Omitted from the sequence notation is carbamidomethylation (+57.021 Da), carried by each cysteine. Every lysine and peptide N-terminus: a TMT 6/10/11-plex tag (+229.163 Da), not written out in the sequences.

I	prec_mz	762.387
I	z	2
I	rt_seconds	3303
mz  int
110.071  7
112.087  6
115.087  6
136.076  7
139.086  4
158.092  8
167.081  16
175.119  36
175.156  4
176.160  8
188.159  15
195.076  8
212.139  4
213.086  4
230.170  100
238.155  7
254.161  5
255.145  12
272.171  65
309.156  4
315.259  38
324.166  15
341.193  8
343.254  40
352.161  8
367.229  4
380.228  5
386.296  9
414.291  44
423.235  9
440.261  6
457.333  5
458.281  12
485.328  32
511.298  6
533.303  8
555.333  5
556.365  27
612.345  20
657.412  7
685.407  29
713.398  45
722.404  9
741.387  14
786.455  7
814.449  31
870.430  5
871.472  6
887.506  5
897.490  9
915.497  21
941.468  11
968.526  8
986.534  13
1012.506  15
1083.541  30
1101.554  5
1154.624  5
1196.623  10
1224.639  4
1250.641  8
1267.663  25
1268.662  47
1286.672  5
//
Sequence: LAAAEETAVS[Phospho]PR 99%
PTMs: phosphorylation on S10
Elemental formula: C59[13C]4H108N16[15N]O24P
Explained intensity: 72%
Bond coverage: 10 of 11
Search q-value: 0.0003
From protein: Protein PAXX (PAXX, Q9BUH6)
Location: 139-150
Taxon: Homo sapiens
Observed mass: 1522.759 Da
Fragment ions: 112.087: Imm-R-NH3, 158.092: y1-NH3, 175.119: y1, 230.170: tag ion, 254.161: y2-H2O, 255.145: y2-NH3, 272.171: y2, 315.259: a1, 341.193: y3-H3PO4, 343.254: b1, 386.296: a2, 414.291: b2, 440.261: y4-H3PO4, 457.333: a3, 485.328: b3, 511.298: y5-H3PO4, 556.365: b4, 612.345: y6-H3PO4, 657.412: a5, 685.407: b5, 713.398: precursor-H3PO4²⁺, 741.387: y7-H3PO4, 786.455: a6, 814.449: b6, 870.430: y8-H3PO4, 887.506: a7, 897.490: b7-H2O, 915.497: b7, 941.468: y9-H3PO4, 968.526: b8-H2O, 986.534: b8, 1012.506: y10-H3PO4, 1083.541: y11-H3PO4, 1154.624: b10-H3PO4

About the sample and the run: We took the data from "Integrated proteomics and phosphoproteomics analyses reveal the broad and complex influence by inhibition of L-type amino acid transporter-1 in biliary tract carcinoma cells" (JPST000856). Origin (species): Homo sapiens. Sample details: strain: KKU-100; material: biliary tract cancer cells; extract: IMAC phosphopeptide enrichment. Peptides were generated by digestion with trypsin. Acquired on Q Exactive.